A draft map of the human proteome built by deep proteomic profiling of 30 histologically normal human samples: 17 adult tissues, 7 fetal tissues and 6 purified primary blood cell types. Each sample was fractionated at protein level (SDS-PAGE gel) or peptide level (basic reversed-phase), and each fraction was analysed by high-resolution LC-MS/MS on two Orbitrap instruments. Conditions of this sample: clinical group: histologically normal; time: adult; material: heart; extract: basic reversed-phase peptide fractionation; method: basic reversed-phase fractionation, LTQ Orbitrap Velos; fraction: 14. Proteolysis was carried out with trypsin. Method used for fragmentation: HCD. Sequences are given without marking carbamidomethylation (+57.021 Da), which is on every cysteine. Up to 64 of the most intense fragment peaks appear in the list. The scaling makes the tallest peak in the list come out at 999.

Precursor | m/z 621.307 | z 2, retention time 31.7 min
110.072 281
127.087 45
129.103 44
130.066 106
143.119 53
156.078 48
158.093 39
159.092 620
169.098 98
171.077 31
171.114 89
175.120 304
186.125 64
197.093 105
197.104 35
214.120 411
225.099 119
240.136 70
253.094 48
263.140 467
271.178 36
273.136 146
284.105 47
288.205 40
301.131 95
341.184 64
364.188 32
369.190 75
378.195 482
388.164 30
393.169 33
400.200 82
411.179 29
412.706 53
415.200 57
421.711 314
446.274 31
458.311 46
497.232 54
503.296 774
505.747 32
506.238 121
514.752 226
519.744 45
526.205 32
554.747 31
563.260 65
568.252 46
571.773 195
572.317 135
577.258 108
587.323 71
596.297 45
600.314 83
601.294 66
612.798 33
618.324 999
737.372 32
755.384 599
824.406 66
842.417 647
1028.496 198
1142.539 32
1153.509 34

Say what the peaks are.
175.120: y1, 288.205: y2, 446.274: y4, 503.296: y5, 618.324: y6, 755.384: y7, 378.195: y7^2, 842.417: y8, 421.711: y8^2, 1028.496: y9, 514.752: y9^2, 1142.539: y10, 571.773: y10^2, 214.120: b2, 400.200: b3, 158.093: y1-NH3, 271.178: y2-NH3, 600.314: y6-H2O, 601.294: y6-NH3, 737.372: y7-H2O, 369.190: y7-H2O^2, 824.406: y8-H2O, 412.706: y8-H2O^2, 505.747: y9-H2O^2, 506.238: y9-NH3^2, 563.260: y10-NH3^2, 197.093: b2-NH3, 186.125: a2, 612.798: prec-NH3^2, 197.104: internal-SH-CO, 225.099: internal-SH, 253.094: internal-HN[Deamidated], 273.136: internal-NW-CO, 301.131: internal-NW, 388.164: internal-NWS, 393.169: internal-WSH-H2O, 411.179: internal-WSH, 526.205: internal-WSHN[Deamidated], 110.072: imm. H, 159.092: imm. W

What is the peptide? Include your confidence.
VNWSHN[Deamidated]GSAIR 99%

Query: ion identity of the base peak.
Identity of m/z 618.324: y6 - the last 6 residues (NGSAIR), charge 1+.

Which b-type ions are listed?
b2 and b3.

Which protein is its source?
Myomesin-1 (MYOM1, P52179), residues 1490 to 1500.

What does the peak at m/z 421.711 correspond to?
m/z 421.711 corresponds to y8^2, i.e. the last 8 residues (SHNGSAIR), charge 2+.